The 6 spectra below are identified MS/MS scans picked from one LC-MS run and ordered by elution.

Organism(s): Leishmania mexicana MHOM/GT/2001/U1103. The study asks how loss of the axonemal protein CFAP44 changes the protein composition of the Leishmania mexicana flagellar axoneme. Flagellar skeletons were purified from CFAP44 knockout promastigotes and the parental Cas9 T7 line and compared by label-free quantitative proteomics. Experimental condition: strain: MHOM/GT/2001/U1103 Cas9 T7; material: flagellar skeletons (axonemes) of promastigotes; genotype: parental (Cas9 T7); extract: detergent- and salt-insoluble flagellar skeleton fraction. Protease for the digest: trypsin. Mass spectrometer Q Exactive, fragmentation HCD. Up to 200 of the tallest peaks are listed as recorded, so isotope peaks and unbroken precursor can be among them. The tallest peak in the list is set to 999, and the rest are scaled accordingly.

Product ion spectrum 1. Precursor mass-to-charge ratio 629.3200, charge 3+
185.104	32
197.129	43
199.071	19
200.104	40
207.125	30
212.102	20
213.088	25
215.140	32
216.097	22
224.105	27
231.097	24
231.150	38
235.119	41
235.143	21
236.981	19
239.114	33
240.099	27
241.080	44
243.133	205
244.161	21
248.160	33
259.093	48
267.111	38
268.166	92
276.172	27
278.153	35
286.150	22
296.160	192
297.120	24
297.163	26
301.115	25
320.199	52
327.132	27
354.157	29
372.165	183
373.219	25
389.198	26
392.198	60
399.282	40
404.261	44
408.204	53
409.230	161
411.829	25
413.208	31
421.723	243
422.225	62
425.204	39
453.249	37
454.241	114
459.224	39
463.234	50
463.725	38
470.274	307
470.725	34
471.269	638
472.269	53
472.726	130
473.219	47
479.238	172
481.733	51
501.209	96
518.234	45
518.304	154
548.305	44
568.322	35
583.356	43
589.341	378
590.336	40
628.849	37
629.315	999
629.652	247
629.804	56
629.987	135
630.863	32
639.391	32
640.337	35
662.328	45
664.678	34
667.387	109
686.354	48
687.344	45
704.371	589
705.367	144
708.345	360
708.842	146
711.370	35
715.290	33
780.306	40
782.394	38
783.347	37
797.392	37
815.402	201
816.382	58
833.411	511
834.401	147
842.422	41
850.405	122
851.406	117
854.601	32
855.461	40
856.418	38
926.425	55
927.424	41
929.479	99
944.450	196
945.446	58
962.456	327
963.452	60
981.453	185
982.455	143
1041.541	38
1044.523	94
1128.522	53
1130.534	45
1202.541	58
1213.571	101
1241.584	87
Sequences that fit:
1. KRADPVFDDNYRPHR: 0.99
Precursor neutral mass: 1884.938 Da; Residues whose order the peaks leave open: K1-D4, F7-D8, N10-R12, P13-H14
Fragment ions: 392.198: y(3)-NH3, 409.230: y(3), 413.208: y(6)-NH3^2, 421.723: y(6)^2, 422.225: y(6)^2 13C, 454.241: b(4)-NH3, 459.224: internal-DPVF, 470.725: y(7)-NH3^2, 471.269: b(4), 472.269: b(4) 13C, 479.238: y(7)^2, 548.305: y(4)-NH3, 568.322: b(5), 629.315: parent^3, 629.652: parent^3 13C, 629.987: parent^3 13C2, 639.391: a(6), 667.387: b(6), 708.345: y(11)^2, 708.842: y(11)^2 13C, 711.370: y(5)-NH3, 856.418: b(14)^2, 929.479: b(8), 1044.523: b(9), 1202.541: y(9)-NH3

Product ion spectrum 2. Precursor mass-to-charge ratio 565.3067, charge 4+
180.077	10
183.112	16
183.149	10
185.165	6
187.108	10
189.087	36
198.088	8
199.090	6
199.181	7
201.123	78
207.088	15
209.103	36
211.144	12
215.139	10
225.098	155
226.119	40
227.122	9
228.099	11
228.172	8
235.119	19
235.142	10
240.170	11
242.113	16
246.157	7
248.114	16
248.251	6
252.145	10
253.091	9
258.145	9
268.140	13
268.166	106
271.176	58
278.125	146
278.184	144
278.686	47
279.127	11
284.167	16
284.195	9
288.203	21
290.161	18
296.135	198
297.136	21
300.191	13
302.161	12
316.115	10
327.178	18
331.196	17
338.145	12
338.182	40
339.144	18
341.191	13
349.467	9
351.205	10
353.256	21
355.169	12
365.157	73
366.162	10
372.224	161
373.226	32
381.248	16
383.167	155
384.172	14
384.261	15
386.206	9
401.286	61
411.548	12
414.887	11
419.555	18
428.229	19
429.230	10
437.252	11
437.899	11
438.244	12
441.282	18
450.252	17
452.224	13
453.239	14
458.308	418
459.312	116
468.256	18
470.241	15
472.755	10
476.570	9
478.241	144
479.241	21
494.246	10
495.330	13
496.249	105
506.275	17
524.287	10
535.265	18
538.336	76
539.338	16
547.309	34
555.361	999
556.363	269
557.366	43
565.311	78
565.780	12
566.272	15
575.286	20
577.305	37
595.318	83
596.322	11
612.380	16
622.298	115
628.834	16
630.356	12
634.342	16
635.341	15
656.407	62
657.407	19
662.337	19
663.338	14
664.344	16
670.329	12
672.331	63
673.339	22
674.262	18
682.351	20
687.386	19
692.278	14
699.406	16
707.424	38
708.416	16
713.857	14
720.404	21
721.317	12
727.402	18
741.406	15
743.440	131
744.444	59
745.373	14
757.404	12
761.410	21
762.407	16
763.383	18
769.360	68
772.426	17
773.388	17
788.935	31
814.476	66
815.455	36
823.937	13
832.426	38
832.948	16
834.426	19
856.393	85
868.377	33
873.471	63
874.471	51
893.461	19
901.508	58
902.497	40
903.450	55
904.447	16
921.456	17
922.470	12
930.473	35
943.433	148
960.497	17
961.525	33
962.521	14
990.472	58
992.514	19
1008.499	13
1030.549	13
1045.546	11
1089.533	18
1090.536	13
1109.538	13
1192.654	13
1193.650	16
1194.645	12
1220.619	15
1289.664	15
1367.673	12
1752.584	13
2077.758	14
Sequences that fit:
1. SAHSLVSPSRPHTSASTPGLLR: 0.98
Precursor neutral mass: 2257.198 Da; Residues whose order the peaks leave open: S1-H3, P8-H12, L21-R22
Fragment ions: 183.112: internal-SL-H2O, 187.108: internal-VS, 189.087: internal-TS, 201.123: internal-SL, 207.088: internal-HS-H2O, 209.103: internal-AH, 225.098: internal-HS, 235.119: internal-PH, 268.140: a(3), 268.166: internal-PGL, 271.176: y(2)-NH3, 278.125: b(3)-H2O, 278.184: y(5)^2, 278.686: y(5)^2 13C, 279.127: b(3)-H2O 13C, 284.195: internal-GLL, 288.203: y(2), 296.135: b(3), 297.136: b(3) 13C, 300.191: internal-SLV, 338.182: internal-HSL, 341.191: internal-PSR, 355.169: a(4), 365.157: b(4)-H2O, 366.162: b(4)-H2O 13C, 372.224: y(7)^2, 381.248: internal-PGLL, 383.167: b(4), 384.172: b(4) 13C, 384.261: y(3)-NH3, 401.286: y(3), 419.555: b(12)^3, 437.252: internal-HSLV, 438.244: internal-PSRP, 441.282: y(4)-NH3, 453.239: b(13)^3, 458.308: y(4), 459.312: y(4) 13C, 468.256: a(5), 478.241: b(5)-H2O, 479.241: b(5)-H2O 13C, 496.249: b(5), 538.336: y(5)-NH3, 539.338: y(5)-NH3 13C, 555.361: y(5), 556.363: y(5) 13C, 557.366: y(5) 13C2, 577.305: b(6)-H2O, 595.318: b(6), 596.322: b(6) 13C, 628.834: b(12)^2, 656.407: y(6), 657.407: y(6) 13C, 664.344: b(7)-H2O, 682.351: b(7), 713.857: b(14)-H2O^2, 743.440: y(7), 744.444: y(7) 13C, 788.935: y(15)^2, 814.476: y(8), 823.937: y(16)-NH3^2, 873.471: y(17)-NH3^2, 901.508: y(9)

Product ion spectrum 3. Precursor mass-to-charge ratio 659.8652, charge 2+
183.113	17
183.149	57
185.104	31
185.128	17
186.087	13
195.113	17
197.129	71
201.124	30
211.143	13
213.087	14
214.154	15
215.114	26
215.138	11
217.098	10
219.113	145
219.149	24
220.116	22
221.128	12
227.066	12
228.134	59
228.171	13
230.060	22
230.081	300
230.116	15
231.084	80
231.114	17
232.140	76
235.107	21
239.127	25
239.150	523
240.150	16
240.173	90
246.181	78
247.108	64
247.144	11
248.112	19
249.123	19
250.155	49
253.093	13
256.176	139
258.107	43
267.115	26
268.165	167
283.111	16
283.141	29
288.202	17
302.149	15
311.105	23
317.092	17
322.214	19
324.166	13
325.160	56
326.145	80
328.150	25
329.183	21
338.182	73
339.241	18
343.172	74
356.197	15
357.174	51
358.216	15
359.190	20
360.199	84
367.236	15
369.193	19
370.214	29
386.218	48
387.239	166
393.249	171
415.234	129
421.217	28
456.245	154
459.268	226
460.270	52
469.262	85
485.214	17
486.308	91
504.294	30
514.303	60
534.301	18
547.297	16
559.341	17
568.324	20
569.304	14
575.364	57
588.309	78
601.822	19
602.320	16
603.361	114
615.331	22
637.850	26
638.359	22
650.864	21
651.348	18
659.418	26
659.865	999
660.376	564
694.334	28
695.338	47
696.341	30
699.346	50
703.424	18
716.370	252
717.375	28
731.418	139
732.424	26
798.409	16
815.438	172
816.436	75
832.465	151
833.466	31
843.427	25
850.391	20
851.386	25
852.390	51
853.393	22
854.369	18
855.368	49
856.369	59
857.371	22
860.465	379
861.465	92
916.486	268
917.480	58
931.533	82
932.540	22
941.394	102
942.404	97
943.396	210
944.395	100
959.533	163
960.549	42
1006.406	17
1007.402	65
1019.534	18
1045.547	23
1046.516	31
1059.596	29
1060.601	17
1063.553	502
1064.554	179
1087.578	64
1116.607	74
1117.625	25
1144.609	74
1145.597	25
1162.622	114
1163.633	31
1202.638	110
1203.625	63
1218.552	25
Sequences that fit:
1. VRFTVQEVQGR: 0.99
Precursor neutral mass: 1317.716 Da; Residues whose order the peaks leave open: V1-R2
Fragment ions: 183.113: internal-TV-H2O, 186.087: internal-QG, 201.124: internal-TV, 215.114: y(2)-NH3, 221.128: internal-FT-CO, 228.134: internal-VQ, 230.116: internal-QE-CO, 231.114: internal-FT-H2O, 232.140: y(2), 239.150: b(2)-NH3, 249.123: internal-FT, 256.176: b(2), 258.107: internal-QE, 329.183: internal-TVQ, 343.172: y(3)-NH3, 357.174: internal-VQE, 360.199: y(3), 386.218: b(3)-NH3, 456.245: internal-VQEV, 459.268: y(4), 460.270: y(4) 13C, 504.294: b(4), 575.364: a(5), 588.309: y(5), 601.822: y(10)-NH3^2, 602.320: y(10)-NH3^2 13C, 603.361: b(5), 650.864: parent-H2O^2, 651.348: parent-NH3^2, 659.865: parent^2, 699.346: y(6)-NH3, 703.424: a(6), 716.370: y(6), 717.375: y(6) 13C, 731.418: b(6), 732.424: b(6) 13C, 798.409: y(7)-NH3, 815.438: y(7), 816.436: y(7) 13C, 832.465: a(7), 833.466: a(7) 13C, 843.427: b(7)-NH3, 860.465: b(7), 861.465: b(7) 13C, 916.486: y(8), 931.533: a(8), 932.540: a(8) 13C, 959.533: b(8), 1045.547: y(9)-H2O, 1046.516: y(9)-NH3, 1059.596: a(9), 1060.601: a(9) 13C, 1063.553: y(9), 1064.554: y(9) 13C, 1087.578: b(9), 1144.609: b(10), 1202.638: y(10)-NH3

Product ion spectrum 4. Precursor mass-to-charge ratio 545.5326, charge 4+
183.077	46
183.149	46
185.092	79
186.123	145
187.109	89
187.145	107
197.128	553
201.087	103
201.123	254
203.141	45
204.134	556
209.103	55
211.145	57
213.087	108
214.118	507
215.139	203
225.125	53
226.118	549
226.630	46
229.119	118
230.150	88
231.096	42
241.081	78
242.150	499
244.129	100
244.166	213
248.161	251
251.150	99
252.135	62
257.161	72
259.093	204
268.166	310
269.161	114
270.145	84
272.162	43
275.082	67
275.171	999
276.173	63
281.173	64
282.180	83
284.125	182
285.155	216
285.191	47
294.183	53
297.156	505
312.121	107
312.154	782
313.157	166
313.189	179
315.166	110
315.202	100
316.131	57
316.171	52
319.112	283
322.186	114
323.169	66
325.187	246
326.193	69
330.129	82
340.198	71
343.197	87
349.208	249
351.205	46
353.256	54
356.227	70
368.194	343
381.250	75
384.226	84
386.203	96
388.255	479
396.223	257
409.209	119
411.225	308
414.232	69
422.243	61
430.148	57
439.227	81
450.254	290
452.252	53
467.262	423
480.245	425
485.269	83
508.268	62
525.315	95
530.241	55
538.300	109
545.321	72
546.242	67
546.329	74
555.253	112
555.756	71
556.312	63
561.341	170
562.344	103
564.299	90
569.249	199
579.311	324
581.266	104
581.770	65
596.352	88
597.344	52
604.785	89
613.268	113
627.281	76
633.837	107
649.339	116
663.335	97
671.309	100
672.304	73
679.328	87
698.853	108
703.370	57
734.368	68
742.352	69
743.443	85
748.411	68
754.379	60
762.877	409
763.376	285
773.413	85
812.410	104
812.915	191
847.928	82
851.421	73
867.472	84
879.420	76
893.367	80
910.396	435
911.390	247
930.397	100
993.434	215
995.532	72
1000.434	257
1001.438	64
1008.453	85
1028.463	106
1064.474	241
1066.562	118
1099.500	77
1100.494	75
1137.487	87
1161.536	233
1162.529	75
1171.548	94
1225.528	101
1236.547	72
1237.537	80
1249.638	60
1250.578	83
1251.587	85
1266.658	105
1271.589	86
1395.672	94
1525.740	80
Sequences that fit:
1. VAAAATAVEEAEAQRDAHLAGK: 0.99
Precursor neutral mass: 2178.101 Da; Residues whose order the peaks leave open: V1-A3, A11-E12, R15-D16, G21-K22
Fragment ions: 186.123: y(2)-H2O, 187.109: y(2)-NH3, 204.134: y(2), 214.118: internal-AAA, 226.118: internal-AAT-H2O, 242.150: b(3), 244.129: internal-AAT, 257.161: y(3)-H2O, 272.162: internal-TAV, 275.171: y(3), 276.173: y(3) 13C, 285.155: internal-AAAA, 285.191: a(4), 312.121: internal-EEA-H2O, 313.189: b(4), 315.166: internal-AAAT, 316.171: internal-AAAT 13C, 322.186: internal-AHL, 330.129: internal-EEA, 343.197: internal-ATAV, 356.227: a(5), 384.226: b(5), 388.255: y(4), 467.262: b(6)-H2O, 485.269: b(6), 525.315: y(5), 538.300: b(7)-H2O, 556.312: b(7), 596.352: y(6), 633.837: y(12)^2, 762.877: y(14)^2, 763.376: y(14)^2 13C, 812.410: y(15)^2, 812.915: y(15)^2 13C, 847.928: y(16)^2, 867.472: y(8), 995.532: y(9), 1066.562: y(10), 1249.638: y(12)-NH3, 1266.658: y(12)

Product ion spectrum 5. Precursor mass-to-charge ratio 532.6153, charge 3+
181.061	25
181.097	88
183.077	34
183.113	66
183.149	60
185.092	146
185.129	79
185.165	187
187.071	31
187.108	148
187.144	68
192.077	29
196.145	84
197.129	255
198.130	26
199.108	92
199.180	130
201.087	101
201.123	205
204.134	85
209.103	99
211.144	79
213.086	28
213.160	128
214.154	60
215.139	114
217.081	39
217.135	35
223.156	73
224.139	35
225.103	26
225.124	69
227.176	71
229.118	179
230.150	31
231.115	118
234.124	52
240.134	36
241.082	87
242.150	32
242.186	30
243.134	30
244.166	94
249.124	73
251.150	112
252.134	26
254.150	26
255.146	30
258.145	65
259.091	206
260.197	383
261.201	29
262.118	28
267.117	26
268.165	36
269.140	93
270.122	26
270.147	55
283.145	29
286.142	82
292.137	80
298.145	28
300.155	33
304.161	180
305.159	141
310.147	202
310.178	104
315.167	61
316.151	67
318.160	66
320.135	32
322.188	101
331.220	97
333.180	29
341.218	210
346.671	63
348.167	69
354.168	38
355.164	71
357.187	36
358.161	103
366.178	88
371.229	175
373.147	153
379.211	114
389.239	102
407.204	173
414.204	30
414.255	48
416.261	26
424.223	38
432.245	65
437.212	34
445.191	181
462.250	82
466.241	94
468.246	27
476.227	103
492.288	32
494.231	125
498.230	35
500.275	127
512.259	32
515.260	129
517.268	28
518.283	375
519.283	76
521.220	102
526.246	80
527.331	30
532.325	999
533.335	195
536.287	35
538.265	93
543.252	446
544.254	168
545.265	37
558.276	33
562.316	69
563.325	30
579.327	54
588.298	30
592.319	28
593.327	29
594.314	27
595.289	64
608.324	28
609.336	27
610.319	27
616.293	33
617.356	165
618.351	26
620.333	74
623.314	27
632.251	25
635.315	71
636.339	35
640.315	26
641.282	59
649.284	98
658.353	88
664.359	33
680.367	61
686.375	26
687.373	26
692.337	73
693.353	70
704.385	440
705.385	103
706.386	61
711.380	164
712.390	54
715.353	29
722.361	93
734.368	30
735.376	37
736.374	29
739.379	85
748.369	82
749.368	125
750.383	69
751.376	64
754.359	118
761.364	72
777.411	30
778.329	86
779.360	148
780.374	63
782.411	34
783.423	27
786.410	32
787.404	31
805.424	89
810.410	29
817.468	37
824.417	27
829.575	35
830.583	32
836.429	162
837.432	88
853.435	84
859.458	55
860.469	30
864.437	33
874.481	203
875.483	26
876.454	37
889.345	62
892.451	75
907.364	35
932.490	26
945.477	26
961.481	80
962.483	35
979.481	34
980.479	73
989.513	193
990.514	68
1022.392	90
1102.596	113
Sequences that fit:
1. SPTAHLDGLSVEELK: 0.99
Precursor neutral mass: 1594.824 Da; Residues whose order the peaks leave open: S1-P2, L14-K15
Fragment ions: 185.092: b(2), 242.186: y(2)-H2O, 252.134: internal-PTA-H2O, 258.145: a(3), 260.197: y(2), 261.201: y(2) 13C, 270.147: internal-PTA, 286.142: b(3), 304.161: b(6)^2, 316.151: internal-SVE, 322.188: internal-AHL, 358.161: internal-VEE, 366.178: internal-HLD, 371.229: y(3)-H2O, 389.239: y(3), 407.204: internal-PTAH, 437.212: internal-AHLD, 445.191: internal-SVEE, 466.241: a(5), 476.227: b(5)-H2O, 494.231: b(5), 500.275: y(4)-H2O, 518.283: y(4), 519.283: y(4) 13C, 595.289: b(12)-H2O^2, 617.356: y(5), 620.333: y(11)^2, 635.315: internal-PTAHLD, 686.375: y(6)-H2O, 704.385: y(6), 705.385: y(6) 13C, 706.386: y(6) 13C2, 722.361: b(7), 751.376: a(8), 761.364: b(8)-H2O, 779.360: b(8), 817.468: y(7), 874.481: y(8), 875.483: y(8) 13C, 892.451: b(9), 961.481: b(10)-H2O, 962.483: b(10)-H2O 13C, 979.481: b(10), 989.513: y(9), 990.514: y(9) 13C, 1102.596: y(10)

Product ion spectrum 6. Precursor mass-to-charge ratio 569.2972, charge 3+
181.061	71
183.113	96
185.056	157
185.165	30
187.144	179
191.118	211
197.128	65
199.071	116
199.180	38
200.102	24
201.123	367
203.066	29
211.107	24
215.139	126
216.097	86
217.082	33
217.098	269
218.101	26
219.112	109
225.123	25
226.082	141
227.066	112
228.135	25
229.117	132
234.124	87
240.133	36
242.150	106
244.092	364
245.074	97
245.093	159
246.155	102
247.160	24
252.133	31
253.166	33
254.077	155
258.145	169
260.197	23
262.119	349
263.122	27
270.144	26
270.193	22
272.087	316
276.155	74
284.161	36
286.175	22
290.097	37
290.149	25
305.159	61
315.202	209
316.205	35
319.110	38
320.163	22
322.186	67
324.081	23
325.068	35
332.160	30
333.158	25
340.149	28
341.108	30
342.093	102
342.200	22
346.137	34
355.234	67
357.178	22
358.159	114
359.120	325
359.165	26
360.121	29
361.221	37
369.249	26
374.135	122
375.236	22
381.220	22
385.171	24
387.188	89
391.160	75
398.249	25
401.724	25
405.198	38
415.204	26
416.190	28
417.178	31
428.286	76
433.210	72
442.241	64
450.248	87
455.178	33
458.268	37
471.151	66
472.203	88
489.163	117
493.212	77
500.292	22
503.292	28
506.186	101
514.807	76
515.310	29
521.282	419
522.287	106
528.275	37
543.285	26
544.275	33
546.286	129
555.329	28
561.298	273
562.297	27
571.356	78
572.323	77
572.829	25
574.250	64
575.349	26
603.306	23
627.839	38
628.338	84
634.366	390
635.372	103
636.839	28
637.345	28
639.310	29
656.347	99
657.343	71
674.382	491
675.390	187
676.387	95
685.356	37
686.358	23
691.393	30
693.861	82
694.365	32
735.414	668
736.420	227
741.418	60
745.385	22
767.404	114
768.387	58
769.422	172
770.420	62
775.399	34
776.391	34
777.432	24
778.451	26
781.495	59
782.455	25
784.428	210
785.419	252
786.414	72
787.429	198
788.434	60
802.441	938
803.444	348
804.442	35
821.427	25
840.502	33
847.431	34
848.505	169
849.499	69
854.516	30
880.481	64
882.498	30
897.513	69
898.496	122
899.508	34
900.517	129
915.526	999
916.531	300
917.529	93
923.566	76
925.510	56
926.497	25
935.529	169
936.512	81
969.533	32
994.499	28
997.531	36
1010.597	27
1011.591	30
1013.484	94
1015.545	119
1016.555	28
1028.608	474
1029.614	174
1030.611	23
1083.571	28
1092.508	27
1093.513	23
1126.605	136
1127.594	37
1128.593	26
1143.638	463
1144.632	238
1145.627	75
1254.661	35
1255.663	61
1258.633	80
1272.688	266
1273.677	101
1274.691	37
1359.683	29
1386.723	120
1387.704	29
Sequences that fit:
1. TAFNEDLLQLREEK: 0.99
Precursor neutral mass: 1704.870 Da; Residues whose order the peaks leave open: T1-A2, E13-K14
Fragment ions: 258.145: y(2)-H2O, 276.155: y(2), 320.163: b(3), 333.158: internal-AFN, 340.149: internal-EDL-H2O, 341.108: internal-NED-H2O, 342.200: internal-DLL, 355.234: internal-LLQ, 358.159: internal-EDL, 359.120: internal-NED, 359.165: internal-EDL 13C, 360.121: internal-NED 13C, 387.188: y(3)-H2O, 391.160: internal-FNE, 398.249: internal-QLR, 401.724: y(6)^2, 405.198: y(3), 416.190: b(4)-H2O, 417.178: b(4)-NH3, 458.268: y(7)^2, 472.203: internal-NEDL, 506.186: internal-FNED, 514.807: y(8)^2, 515.310: y(8)^2 13C, 528.275: internal-LREE, 543.285: y(4)-H2O, 544.275: y(4)-NH3, 561.298: y(4), 562.297: y(4) 13C, 572.323: y(9)^2, 572.829: y(9)^2 13C, 627.839: y(10)-H2O^2, 628.338: y(10)-NH3^2, 636.839: y(10)^2, 637.345: y(10)^2 13C, 674.382: y(5), 675.390: y(5) 13C, 685.356: y(11)-NH3^2, 693.861: y(11)^2, 694.365: y(11)^2 13C, 767.404: y(12)^2, 784.428: y(6)-H2O, 785.419: y(6)-NH3, 802.441: y(6), 803.444: y(6) 13C, 804.442: y(6) 13C2, 897.513: y(7)-H2O, 898.496: y(7)-NH3, 915.526: y(7), 916.531: y(7) 13C, 917.529: y(7) 13C2, 1010.597: y(8)-H2O, 1011.591: y(8)-NH3, 1028.608: y(8), 1029.614: y(8) 13C, 1030.611: y(8) 13C2, 1126.605: y(9)-NH3, 1143.638: y(9), 1144.632: y(9) 13C, 1145.627: y(9) 13C2, 1254.661: y(10)-H2O, 1255.663: y(10)-NH3, 1272.688: y(10), 1386.723: y(11)